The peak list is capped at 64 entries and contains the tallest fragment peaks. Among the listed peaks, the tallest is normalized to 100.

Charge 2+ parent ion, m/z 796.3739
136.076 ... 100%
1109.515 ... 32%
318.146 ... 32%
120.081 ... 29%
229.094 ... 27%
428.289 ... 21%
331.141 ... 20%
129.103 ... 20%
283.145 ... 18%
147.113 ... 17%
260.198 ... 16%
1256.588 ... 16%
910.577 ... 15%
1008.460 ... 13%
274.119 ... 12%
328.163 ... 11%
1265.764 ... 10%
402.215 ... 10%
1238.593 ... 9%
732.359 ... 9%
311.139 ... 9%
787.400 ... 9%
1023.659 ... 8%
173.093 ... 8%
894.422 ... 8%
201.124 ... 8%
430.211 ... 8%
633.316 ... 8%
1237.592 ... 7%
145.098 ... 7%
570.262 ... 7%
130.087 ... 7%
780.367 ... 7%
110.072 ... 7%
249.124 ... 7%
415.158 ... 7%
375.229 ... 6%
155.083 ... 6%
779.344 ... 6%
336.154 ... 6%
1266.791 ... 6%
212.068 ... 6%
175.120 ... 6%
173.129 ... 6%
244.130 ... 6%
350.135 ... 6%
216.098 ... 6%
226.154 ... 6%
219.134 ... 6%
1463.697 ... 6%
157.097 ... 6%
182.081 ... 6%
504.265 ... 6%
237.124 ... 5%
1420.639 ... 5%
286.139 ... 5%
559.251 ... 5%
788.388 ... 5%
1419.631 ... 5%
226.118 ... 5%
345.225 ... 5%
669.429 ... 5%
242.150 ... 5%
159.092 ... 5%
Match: ATYFTNNFEEDIK
Probability: 0.99
Next best: none found
Modifications: none
Chemical formula: C72H102N16O25
Calculated monoisotopic mass: 1590.7202 Da
Explained intensity: 60%
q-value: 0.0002
From protein: glutathione transferase (NEMVEDRAFT_v1g226731, A7S182)
Protein positions: 114-126
Organism: Nematostella vectensis
Neutral mass: 1590.733 Da
Residues whose order the peaks leave open: A1-T2
Fragment annotation:
147.113 y1
260.198 y2
375.229 y3
504.265 y4
633.316 y5
780.367 y6
894.422 y7
1008.460 y8
1109.515 y9
1256.588 y10
1419.631 y11
173.093 b2
336.154 b3
129.103 y1-H2O
130.087 y1-NH3
1238.593 y10-H2O
155.083 b2-H2O
318.146 b3-H2O
145.098 a2
216.098 internal TN
229.094 internal NN
249.124 internal FT
283.145 internal YF-CO
311.139 internal YF
120.081 imm F
136.076 imm Y
1420.639 y11 iso1

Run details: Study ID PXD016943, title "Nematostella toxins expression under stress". The specimen is from Nematostella vectensis. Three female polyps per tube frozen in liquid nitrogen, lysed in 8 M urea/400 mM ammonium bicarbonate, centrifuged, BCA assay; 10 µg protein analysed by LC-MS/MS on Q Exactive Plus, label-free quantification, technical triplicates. Recorded for this sample: material: whole polyps (3 females pooled); strain: North Carolina population; treatment: control (20 °C, normal conditions). Protein digestion was performed with trypsin. Fragmented using HCD.